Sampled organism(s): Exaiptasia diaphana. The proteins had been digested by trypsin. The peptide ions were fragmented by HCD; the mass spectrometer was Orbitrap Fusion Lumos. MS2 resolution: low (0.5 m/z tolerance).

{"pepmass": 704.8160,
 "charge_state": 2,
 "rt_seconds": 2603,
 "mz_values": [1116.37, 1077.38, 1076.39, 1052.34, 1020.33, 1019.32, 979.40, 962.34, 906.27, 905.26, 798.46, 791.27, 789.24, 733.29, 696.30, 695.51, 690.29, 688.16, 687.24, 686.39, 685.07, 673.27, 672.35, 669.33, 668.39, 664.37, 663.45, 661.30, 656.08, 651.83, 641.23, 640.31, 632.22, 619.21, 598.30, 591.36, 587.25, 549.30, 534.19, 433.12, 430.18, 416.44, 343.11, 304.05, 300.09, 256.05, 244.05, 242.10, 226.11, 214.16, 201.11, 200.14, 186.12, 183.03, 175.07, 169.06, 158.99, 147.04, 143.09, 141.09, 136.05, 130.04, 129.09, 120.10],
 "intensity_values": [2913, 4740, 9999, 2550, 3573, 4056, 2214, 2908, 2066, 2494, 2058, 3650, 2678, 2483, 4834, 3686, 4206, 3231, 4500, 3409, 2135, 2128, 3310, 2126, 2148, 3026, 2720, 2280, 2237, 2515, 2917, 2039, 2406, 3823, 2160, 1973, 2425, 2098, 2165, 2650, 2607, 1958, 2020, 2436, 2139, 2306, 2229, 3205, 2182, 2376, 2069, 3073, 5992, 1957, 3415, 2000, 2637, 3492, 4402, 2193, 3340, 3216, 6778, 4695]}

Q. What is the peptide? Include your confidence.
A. {"ANFGGGNTAWEER": "confident, 99%"}

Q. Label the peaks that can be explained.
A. 120.10: Imm-F, 158.99: Imm-W, 169.06: b2-NH3, 175.07: y1, 186.12: b2, 304.05: y2, 430.18: b5-NH3, 433.12: y3, 619.21: y4, 690.29: y5, 695.51: p-H2O(2+), 791.27: y6, 905.26: y7, 962.34: y8, 1019.32: y9, 1076.39: y10, 1077.38: y10 isotope

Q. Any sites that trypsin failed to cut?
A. Count: 0.